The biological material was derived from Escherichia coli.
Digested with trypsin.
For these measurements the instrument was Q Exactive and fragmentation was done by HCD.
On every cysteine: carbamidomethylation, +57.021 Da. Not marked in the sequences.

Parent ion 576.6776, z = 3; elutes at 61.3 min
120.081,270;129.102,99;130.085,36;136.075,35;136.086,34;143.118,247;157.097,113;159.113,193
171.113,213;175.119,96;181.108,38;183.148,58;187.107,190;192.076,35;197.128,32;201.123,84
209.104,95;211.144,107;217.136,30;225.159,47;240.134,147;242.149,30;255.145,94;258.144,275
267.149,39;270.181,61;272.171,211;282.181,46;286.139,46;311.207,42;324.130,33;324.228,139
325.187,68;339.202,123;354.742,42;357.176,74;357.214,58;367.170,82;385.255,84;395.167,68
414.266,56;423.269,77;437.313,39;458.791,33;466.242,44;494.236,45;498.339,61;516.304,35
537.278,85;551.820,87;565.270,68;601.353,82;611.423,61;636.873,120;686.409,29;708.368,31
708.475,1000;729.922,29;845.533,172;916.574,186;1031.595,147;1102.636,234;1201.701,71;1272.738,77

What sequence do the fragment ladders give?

Precursor record: m/z 576.6776 | charge 3+ | neutral mass 1727.011 Da.

The y ladder begins at 19.018 (water plus a proton) and is read from the C-terminus:
y1 175.119: +156.101 = R
y2 272.171: +97.052 = P
y3 385.255: +113.084 = L/I
y4 498.339: +113.084 = L/I
y5 611.423: +113.084 = L/I
y6 708.475: +97.052 = P
y7 845.533: +137.058 = H
y8 916.574: +71.041 = A
y9 1031.595: +115.021 = D
y10 1102.636: +71.041 = A
y11 1201.701: +99.065 = V
y12 1272.738: +71.037 = A
What is left from the last y ion to MH+: 455.28 = a gap (residues unknown)

b ladder from the N-terminus, baseline proton = 1.007:
b(n) 157.097: +156.090 = a gap that could be R, or G + V
b(n) 270.181: +113.084 = L/I
b(n) 357.214: +87.033 = S

Between the cleavages of b 357.214 and y 1272.738, by the precursor mass: 99.07 = V

These singly charged ions give only part of the sequence: <156.090>LSVAVADAHPLLLPR. Mass does not tell L from I, so L stands for either.

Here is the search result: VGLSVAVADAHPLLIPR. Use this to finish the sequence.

The gap of 156.090 is VG, calculated 156.090.
Peptide mass: 1727.009 Da (calculated).

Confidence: 0.99
What each peak is: 129.102 a2, 143.118 GL-CO internal, 157.097 b2, 159.113 SV-CO internal, 171.113 GL internal, 175.119 y1, 181.108 AH-CO internal, 183.148 PL-CO internal, 187.107 SV internal, 201.123 LS internal, 209.104 AH internal, 211.144 PL internal, 240.134 GLS-H2O internal, 242.149 AVA internal, 255.145 y2-NH3, 258.144 GLS internal, 270.181 b3, 272.171 y2, 286.139 VAD internal, 324.130 DAH internal, 324.228 PLL internal, 339.202 b4-H2O, 354.742 y6²⁺, 357.176 AVAD internal, 357.214 b4, 385.255 y3, 395.167 ADAH internal, 423.269 y7²⁺, 437.313 PLLI internal, 458.791 y8²⁺, 498.339 y4, 516.304 y9²⁺, 551.820 y10²⁺, 601.353 y11²⁺, 611.423 y5, 636.873 y12²⁺, 686.409 y13²⁺, 708.475 y6, 729.922 y14²⁺, 845.533 y7, 916.574 y8, 1031.595 y9, 1102.636 y10, 1201.701 y11, 1272.738 y12